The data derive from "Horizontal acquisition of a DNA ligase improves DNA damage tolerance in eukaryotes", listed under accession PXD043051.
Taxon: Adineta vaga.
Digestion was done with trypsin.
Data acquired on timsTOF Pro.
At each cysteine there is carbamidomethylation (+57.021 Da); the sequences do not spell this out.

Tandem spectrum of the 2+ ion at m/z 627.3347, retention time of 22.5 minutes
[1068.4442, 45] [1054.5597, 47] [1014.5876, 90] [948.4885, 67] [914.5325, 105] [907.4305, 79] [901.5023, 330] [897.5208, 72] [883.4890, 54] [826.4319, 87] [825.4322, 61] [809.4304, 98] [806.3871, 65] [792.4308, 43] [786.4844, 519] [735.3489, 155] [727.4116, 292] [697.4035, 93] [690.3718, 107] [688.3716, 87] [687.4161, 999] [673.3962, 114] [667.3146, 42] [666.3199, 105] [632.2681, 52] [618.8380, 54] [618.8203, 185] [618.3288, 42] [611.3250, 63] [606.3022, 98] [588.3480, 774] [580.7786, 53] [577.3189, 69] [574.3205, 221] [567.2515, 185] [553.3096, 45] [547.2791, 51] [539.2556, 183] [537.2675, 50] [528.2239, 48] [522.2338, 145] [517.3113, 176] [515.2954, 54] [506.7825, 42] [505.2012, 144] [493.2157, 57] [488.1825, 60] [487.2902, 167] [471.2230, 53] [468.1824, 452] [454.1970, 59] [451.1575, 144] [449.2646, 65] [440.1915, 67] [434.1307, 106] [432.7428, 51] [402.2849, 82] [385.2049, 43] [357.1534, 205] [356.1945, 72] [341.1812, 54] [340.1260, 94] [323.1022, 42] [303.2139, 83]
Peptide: (pyro)-QNNQVVADVKR
Confidence: 99%
Other possibilities: none found
Precursor mass error: +2.0 ppm
Bonds covered: 7 of 10
Order not fixed by the main ion series: Q1-N3, K10-R11
Assigned peaks: 687.42: y6; 588.35: y5; 786.48: y7; 468.18: b4; 357.15: internal-NNQ; 567.25: b5; 618.82: precursor-NH3++; 539.26: a5; 517.31: y4; 451.16: b4-NH3; 666.32: b6; 914.53: y8; 340.13: b3; 303.21: y2; 402.28: y3; 897.52: y8-NH3; 440.19: a4; 449.26: y8-NH3++; 323.10: b3-NH3; 618.33: precursor-H2O++